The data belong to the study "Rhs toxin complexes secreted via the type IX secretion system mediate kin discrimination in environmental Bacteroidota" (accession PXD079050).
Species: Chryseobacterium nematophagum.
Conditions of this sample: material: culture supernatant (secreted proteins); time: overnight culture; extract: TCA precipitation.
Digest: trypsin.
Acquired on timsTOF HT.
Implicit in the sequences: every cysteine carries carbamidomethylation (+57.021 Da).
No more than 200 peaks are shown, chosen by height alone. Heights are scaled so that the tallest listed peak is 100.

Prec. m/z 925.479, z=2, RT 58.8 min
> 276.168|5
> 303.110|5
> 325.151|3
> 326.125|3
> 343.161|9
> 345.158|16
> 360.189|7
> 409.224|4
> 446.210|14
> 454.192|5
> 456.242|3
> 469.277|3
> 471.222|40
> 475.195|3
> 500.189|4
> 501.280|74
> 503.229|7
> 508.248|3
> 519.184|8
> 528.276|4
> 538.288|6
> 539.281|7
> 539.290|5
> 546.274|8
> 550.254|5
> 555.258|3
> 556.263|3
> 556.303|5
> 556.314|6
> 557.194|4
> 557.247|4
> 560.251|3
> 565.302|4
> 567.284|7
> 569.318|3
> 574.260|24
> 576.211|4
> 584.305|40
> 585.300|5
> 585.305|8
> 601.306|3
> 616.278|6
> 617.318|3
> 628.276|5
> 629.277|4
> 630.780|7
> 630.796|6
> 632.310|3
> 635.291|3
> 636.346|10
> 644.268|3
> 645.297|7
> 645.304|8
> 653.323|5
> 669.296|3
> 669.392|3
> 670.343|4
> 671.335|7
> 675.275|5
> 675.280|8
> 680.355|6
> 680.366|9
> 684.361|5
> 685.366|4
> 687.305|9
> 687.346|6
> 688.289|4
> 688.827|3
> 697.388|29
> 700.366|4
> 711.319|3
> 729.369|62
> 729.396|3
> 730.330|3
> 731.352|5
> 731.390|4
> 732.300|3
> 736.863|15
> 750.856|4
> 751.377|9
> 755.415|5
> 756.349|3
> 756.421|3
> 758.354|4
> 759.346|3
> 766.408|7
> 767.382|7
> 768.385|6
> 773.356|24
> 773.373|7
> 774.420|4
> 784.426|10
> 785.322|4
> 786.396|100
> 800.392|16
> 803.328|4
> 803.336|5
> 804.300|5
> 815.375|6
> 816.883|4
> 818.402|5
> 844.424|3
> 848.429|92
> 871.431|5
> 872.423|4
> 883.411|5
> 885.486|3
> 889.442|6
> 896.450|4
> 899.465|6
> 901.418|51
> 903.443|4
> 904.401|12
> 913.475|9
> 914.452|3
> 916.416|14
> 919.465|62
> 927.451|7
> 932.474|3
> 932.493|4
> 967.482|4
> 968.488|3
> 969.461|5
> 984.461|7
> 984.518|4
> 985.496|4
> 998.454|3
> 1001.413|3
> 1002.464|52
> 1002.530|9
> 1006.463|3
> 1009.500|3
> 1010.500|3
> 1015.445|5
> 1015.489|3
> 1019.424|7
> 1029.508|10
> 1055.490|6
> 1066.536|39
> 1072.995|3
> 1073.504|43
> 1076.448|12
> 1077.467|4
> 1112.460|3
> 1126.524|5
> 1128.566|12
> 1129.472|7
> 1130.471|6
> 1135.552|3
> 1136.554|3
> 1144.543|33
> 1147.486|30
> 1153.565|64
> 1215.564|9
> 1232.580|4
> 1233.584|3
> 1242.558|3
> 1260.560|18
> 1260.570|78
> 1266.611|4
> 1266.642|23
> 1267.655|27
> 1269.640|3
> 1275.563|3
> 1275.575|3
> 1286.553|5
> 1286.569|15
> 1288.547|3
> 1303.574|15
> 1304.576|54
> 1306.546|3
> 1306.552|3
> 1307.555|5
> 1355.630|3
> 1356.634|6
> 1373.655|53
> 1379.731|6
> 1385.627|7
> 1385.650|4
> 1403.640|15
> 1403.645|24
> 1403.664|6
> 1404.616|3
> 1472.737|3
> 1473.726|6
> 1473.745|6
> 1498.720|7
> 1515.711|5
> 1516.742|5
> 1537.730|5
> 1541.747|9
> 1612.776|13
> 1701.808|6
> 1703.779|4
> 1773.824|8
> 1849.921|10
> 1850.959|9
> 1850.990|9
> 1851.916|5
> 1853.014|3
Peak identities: y3 at 409.224; y5 at 636.346; y6 at 751.377; y7 at 848.429; y8 at 919.465; y9 at 1066.536; y10 at 1153.565; y11 at 1266.642; y12 at 1379.731; b3 at 343.161; b4 at 471.222; b5 at 584.305; b6 at 697.388; b7 at 784.426; b9 at 1002.530; y10-H2O at 1135.552; b3-H2O at 325.151; b4-NH3 at 454.192; b5-NH3 at 567.284; b6-NH3 at 680.366; b7-H2O at 766.408; b8-H2O at 913.475; b8-NH3 at 914.452; b9-H2O at 984.518; b9-NH3 at 985.496; a6 at 669.392; int(LNQI) at 469.277; b5 13C at 585.305; y10-H2O 13C at 1136.554; y11 13C at 1267.655
First choice: DLNQILSFAPDNIYAR - 99%
Formula: C83H128N22O26 | Theoretical neutral mass: 1848.9370 Da | Share of listed intensity explained: 26% | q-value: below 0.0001 | Measured neutral mass: 1848.943 Da | Residues the ladder does not order: D1-N3, N12-I13, Y14-R16
Further peaks fit a co-eluting peptide: NMVTGAAQMDGAILVCAATDGPMPQTR, 3+, precursor 926.10. Ions: y2 at 276.168; b3 at 345.158; b4 at 446.210; y4 at 501.280; b5 at 503.229; b7 at 645.304; y6 at 729.369; y7 at 786.396; y8 at 901.418; b9 at 904.401; y9 at 1002.464; b10 at 1019.424; y10 at 1073.504; b11 at 1076.448; y11 at 1144.543; b12 at 1147.486; b13 at 1260.570; y12 at 1304.576; b14 at 1373.655; y13 at 1403.645